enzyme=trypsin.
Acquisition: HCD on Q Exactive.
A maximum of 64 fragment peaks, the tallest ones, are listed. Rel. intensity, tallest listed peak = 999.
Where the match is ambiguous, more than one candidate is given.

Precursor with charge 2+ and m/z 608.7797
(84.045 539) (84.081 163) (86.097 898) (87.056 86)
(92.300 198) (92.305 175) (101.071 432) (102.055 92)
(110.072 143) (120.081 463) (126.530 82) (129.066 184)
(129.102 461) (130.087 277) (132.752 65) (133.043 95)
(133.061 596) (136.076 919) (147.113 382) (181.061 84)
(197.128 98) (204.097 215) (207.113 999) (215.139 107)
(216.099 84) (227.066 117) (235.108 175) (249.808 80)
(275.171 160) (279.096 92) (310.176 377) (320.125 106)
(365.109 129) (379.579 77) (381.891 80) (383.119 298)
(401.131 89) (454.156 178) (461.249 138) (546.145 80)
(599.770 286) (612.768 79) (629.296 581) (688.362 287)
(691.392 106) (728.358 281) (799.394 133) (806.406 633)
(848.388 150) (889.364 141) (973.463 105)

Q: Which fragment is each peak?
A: y_1 (147.113); y_2 (310.176); y_5 (629.296); y_6 (728.358); y_7 (799.394); y_9 (973.463); y_1-H2O (129.102); y_1-NH3 (130.087); b_2-NH3 (227.066); b_4-NH3 (401.131); b_9-H2O (889.364); a_1 (101.071); a_2 (216.099); precursor-H2O 2+ (599.770); internal GFD (320.125); Q-NH3 immonium (84.045); K-NH3 immonium (84.081); F immonium (120.081); Y immonium (136.076)

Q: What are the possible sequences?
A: QDSSAVGFDYK
Confidence: 99%

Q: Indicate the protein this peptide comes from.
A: Src substrate cortactin (Cttn, Q60598), residues 280 to 290.

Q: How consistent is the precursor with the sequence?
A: Error in ppm: +3.3 (calculated m/z 608.7777).

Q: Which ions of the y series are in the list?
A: y1, y2, y5, y6, y7 and y9.

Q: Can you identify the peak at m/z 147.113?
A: The m/z 147.113 peak is y_1, meaning the last residue (K), charge 1+.